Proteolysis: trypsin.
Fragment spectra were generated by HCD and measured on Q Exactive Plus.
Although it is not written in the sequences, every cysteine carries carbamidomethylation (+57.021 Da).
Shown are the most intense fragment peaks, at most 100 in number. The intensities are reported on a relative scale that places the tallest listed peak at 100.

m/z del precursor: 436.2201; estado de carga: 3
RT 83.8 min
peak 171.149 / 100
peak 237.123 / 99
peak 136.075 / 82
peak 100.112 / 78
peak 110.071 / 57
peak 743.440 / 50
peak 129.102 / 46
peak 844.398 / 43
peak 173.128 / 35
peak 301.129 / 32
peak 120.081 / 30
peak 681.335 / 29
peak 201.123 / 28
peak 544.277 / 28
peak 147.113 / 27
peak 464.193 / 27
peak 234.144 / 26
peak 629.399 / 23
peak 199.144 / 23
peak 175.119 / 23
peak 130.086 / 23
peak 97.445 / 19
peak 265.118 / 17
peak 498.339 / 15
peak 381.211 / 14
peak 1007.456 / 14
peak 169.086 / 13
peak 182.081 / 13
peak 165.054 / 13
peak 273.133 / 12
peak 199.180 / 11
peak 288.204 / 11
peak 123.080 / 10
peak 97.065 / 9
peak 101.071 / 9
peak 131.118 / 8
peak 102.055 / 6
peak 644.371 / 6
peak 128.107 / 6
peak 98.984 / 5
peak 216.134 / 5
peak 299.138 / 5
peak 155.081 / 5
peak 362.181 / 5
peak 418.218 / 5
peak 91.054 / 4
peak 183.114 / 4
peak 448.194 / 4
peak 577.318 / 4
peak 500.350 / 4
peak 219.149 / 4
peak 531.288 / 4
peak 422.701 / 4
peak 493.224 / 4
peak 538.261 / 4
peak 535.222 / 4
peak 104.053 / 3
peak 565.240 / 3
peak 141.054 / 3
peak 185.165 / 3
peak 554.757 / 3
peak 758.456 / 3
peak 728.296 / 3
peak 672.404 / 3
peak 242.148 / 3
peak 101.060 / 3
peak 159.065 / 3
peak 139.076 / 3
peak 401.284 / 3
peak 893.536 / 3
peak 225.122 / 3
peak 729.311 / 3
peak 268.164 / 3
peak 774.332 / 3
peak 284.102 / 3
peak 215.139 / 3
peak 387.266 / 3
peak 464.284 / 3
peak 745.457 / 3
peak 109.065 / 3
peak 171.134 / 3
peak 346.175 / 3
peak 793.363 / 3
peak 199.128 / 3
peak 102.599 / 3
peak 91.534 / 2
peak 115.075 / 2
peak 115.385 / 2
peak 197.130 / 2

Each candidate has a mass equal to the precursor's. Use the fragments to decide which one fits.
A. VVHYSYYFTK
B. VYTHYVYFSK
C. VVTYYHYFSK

Answer: C, VVTYYHYFSK. b and y ions that find a matching peak: 3 for A, 4 for B and 10 for C.

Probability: 99%
Fragment annotation:
imm H 110.07
imm F 120.08
y1-H2O 129.10
y1-NH3 130.09
imm Y 136.08
y1 147.11
a2 171.15
b2 199.14
y2-H2O 216.13
y2 234.14
y3 381.21
y6^2 422.70
internal HYF 448.19
internal YYH 464.19
y4 544.28
y8^2 554.76
internal TYYH 565.24
y5 681.34
y6 844.40
y7 1007.46